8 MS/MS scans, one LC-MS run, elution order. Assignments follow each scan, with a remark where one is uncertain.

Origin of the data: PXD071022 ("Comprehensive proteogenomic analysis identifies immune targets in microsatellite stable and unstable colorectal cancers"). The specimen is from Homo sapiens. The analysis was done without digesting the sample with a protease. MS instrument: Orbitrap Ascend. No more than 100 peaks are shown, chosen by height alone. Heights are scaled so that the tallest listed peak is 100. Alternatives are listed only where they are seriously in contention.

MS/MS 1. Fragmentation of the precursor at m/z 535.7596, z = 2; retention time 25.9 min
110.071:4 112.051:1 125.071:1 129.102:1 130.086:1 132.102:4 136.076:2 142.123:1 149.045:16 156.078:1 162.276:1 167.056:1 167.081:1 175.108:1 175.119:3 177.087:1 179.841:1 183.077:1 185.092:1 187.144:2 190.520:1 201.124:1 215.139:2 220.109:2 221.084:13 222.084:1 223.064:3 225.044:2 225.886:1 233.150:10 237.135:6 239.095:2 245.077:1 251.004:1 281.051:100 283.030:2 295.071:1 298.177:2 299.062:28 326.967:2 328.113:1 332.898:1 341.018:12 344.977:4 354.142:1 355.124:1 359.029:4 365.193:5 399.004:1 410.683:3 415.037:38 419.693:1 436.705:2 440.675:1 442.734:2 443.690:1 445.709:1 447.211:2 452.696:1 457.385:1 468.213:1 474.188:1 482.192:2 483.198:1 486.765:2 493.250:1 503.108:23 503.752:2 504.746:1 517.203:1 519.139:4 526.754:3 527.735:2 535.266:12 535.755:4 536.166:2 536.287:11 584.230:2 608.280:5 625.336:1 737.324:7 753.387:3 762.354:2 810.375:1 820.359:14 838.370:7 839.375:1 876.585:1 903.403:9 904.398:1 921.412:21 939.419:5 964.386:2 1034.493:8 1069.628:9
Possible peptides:
1. VHQQDETTI | secure, 99%
Intensity explained: 21%; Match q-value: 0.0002; Protein match: RB1-inducible coiled-coil protein 1 (RB1CC1, Q8TDY2)
Fragment ions:
mz,ion
132.102,y1 +I
233.150,y2 +T
237.135,b2 +VH
365.193,b3 +Q
493.250,b4 +Q
608.280,b5 +D
737.324,b6 +E
838.370,b7 +T
419.693,b7++
939.419,b8 +T
215.139,y2-H2O
820.359,b7-H2O
410.683,b7-H2O++
921.412,b8-H2O
810.375,a7
526.754,p-H2O++
474.188,internal QDET
110.071,imm H
839.375,b7 isotope

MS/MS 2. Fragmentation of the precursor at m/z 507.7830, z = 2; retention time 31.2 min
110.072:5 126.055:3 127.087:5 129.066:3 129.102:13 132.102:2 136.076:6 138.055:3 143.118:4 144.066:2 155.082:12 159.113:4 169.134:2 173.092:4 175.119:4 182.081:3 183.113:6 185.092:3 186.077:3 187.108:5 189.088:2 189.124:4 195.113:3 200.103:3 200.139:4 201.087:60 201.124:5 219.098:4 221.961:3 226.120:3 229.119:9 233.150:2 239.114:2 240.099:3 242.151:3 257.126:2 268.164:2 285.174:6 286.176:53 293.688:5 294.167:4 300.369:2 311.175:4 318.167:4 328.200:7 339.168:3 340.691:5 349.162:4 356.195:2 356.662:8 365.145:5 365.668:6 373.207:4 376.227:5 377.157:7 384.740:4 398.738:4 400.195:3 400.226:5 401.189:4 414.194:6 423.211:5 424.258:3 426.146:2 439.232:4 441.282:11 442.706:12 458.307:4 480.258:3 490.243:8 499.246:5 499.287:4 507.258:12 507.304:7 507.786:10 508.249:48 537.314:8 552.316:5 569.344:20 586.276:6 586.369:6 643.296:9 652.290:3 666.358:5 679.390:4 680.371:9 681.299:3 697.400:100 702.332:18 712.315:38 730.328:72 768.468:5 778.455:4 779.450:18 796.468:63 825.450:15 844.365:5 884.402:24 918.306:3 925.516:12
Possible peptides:
1. KAQLQQVEA | secure, 99%
Intensity explained: 38%; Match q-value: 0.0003; Protein match: Survival of motor neuron-related-splicing factor 30 (SMNDC1, O75940)
Fragment ions:
mz,ion
219.098,y2 +EA
318.167,y3 +V
200.139,b2 +KA
328.200,b3 +Q
441.282,b4 +L
569.344,b5 +Q
285.174,b5++
697.400,b6 +Q
796.468,b7 +V
398.738,b7++
925.516,b8 +E
201.087,y2-H2O
183.113,b2-NH3
311.175,b3-NH3
424.258,b4-NH3
552.316,b5-NH3
679.390,b6-H2O
680.371,b6-NH3
340.691,b6-NH3++
778.455,b7-H2O
779.450,b7-NH3
507.786,p++
356.195,internal QQV
Likely interfering peptide: RHEYGSPGI, 2+, precursor 508.25. Ions: y1 132.102, y2 189.124, y3 286.176, b2 294.167, y4 373.207, b3 423.211, b4 586.276, b5 643.296, b6 730.328, b8 884.402

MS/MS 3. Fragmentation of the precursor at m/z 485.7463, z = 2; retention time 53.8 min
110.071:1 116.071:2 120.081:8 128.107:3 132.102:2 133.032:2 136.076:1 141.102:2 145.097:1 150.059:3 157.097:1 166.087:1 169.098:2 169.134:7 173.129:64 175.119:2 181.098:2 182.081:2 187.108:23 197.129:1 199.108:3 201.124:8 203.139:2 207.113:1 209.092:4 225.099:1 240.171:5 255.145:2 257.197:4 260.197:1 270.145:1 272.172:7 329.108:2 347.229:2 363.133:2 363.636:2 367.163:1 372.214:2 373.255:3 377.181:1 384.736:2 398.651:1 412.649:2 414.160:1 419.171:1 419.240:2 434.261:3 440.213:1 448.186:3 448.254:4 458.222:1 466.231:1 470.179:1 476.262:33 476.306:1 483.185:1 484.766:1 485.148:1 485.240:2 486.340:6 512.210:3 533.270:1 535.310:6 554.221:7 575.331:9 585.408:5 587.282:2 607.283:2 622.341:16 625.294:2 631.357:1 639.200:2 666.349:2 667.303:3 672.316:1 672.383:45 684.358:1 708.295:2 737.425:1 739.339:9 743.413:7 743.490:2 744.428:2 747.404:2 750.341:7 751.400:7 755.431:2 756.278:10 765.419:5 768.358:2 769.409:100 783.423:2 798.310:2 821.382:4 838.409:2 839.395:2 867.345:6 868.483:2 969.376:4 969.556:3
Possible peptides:
1. SHEEAITAL | probable, 90%
Intensity explained: 6%; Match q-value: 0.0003; Protein match: InaD-like protein (PATJ, Q8NI35)
Fragment ions:
mz,ion
132.102,y1 +L
203.139,y2 +A
225.099,b2 +SH
483.185,b4 +EE
554.221,b5 +A
667.303,b6 +I
768.358,b7 +T
839.395,b8 +A
750.341,b7-H2O
821.382,b8-H2O
110.071,imm H

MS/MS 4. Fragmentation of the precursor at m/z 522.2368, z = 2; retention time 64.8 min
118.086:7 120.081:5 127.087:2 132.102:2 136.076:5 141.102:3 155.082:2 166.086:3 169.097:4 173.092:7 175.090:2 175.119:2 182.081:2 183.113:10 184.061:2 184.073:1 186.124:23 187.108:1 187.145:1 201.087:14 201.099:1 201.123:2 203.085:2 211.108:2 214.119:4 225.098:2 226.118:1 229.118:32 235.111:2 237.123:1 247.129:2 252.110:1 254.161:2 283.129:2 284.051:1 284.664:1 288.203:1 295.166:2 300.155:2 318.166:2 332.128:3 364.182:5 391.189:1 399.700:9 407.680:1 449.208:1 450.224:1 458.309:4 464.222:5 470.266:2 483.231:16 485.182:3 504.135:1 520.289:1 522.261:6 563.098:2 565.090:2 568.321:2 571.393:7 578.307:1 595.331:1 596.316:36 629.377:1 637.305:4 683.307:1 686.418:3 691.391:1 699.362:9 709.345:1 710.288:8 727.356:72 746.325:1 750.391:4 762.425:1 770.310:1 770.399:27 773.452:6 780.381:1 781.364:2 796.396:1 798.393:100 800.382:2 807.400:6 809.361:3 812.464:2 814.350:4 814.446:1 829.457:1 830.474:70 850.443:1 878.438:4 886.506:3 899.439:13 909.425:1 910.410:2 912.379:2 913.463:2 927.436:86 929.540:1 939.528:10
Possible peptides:
1. SHMEPQVCL | uncertain, 55%
Fragment ions:
mz,ion
132.102,y1 +L
235.111,y2 +C
225.098,b2 +SH
485.182,b4 +ME
710.288,b6 +PQ
809.361,b7 +V
912.379,b8 +C
781.364,a7
Likely interfering peptide: NVGSDIAVLR, 2+, precursor 522.30. Ions: y1 175.119, b2 214.119, y2 288.203, y4 458.309, y5 571.393, y6 686.418, y7 773.452, y8 830.474, y9 929.540

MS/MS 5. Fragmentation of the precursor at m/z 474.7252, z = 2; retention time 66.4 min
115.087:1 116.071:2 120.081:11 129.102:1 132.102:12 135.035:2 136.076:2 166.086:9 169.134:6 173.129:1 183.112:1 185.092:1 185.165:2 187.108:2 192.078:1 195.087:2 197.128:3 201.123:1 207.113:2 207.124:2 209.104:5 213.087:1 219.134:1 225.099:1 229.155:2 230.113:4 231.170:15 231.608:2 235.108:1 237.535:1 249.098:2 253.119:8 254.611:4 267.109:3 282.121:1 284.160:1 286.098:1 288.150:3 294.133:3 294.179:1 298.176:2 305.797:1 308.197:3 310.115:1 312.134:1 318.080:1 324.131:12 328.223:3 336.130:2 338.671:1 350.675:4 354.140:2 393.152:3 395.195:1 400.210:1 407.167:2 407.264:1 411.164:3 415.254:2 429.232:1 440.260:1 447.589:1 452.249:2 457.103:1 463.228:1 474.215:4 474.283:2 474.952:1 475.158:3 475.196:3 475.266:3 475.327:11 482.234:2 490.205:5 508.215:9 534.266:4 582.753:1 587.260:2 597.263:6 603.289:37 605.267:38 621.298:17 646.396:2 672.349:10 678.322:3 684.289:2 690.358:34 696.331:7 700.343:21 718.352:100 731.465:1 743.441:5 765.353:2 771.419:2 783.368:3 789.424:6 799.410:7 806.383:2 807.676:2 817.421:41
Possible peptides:
1. GHSSIDVSF | probable, 90%
Intensity explained: 9%; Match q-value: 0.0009; Protein match: Nidogen-2 (NID2, Q14112)
Fragment ions:
mz,ion
166.086,y1 +F
253.119,y2 +S
195.087,b2 +GH
282.121,b3 +S
482.234,b5 +SI
597.263,b6 +D
696.331,b7 +V
783.368,b8 +S
235.108,y2-H2O
678.322,b7-H2O
765.353,b8-H2O
120.081,imm F
Likely interfering peptide: AHDPISPVL, 2+, precursor 474.76. Ions: y1 132.102, b2 209.104, y2 231.170, b3 324.131, y3 328.223, y4 415.254, b5 534.266, b6 621.298, b7 718.352, b8 817.421

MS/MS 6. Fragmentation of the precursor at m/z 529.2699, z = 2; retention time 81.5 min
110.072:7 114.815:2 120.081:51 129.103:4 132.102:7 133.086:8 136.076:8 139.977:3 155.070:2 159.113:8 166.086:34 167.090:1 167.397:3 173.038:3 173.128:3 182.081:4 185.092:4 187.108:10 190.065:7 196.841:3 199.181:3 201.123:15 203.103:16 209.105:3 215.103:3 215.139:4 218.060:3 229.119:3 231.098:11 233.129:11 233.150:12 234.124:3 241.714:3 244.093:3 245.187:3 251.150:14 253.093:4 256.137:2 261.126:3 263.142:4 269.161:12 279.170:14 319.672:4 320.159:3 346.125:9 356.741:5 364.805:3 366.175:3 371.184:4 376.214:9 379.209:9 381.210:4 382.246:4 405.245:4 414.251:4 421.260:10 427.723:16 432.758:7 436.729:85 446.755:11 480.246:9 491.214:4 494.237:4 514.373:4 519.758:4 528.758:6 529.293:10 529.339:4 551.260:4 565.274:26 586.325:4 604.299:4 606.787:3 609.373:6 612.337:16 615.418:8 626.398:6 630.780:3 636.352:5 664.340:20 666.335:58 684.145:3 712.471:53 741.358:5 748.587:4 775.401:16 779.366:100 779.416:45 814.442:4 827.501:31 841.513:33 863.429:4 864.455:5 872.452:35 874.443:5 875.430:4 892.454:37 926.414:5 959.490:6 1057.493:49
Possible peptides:
1. LHQDAVDLF | secure, 99%
Intensity explained: 28%; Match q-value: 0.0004; Protein match: Synaptojanin-2-binding protein (SYNJ2BP, P57105)
Fragment ions:
mz,ion
166.086,y1 +F
279.170,y2 +L
251.150,b2 +LH
379.209,b3 +Q
494.237,b4 +D
565.274,b5 +A
664.340,b6 +V
779.366,b7 +D
892.454,b8 +L
874.443,b8-H2O
875.430,b8-NH3
864.455,a8
110.072,imm H
120.081,imm F
167.090,y1 isotope
Likely interfering peptide: VSPYTEIHL, 2+, precursor 529.78. Ions: y1 132.102, b2 187.108, y2 269.161, y3 382.246, y5 612.337, y6 775.401, y7 872.452, y8 959.490

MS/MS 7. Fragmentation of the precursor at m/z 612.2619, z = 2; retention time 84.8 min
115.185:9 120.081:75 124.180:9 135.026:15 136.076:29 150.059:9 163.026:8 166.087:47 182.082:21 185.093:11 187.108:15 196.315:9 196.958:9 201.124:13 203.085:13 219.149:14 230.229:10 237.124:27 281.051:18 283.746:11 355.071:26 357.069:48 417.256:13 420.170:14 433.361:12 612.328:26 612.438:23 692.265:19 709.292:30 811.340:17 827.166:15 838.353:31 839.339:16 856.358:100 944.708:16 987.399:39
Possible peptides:
1. QHDAQEFMAF | probable, 90%
Intensity explained: 50%; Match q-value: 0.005; Protein match: Ubiquitin carboxyl-terminal hydrolase 19 (USP19, O94966)
Fragment ions:
mz,ion
166.087,y1 +F
237.124,y2 +A
709.292,b6
856.358,b7 +F
987.399,b8 +M
692.265,b6-NH3
838.353,b7-H2O
839.339,b7-NH3
420.170,b7-NH3++
203.085,internal MA
120.081,imm F

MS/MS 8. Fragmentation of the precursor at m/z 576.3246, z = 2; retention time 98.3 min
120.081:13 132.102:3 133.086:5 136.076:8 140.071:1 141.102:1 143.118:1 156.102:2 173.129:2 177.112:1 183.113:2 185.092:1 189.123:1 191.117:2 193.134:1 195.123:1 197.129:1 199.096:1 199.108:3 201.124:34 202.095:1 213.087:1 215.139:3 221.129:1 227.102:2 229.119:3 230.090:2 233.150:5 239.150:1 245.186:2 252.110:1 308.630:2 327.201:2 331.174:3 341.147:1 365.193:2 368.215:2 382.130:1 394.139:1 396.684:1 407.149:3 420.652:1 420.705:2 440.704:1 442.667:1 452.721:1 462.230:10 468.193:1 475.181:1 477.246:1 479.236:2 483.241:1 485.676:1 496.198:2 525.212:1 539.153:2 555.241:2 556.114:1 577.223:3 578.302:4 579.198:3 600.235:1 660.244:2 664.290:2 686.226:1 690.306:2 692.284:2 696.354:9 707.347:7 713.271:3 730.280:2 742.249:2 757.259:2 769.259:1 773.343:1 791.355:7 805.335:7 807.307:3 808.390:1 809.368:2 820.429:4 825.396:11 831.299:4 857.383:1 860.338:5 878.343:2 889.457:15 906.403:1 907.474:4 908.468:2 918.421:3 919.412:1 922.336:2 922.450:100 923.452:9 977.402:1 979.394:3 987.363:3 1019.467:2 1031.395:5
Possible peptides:
1. NHINVELSLL | probable, 90%
Intensity explained: 10%; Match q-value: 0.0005; Protein match: Large ribosomal subunit protein uL6 (RPL9, P32969)
Fragment ions:
mz,ion
132.102,y1 +L
245.186,y2 +L
252.110,b2 +NH
365.193,b3 +I
479.236,b4 +N
578.302,b5 +V
707.347,b6 +E
820.429,b7 +L
889.457,b8-H2O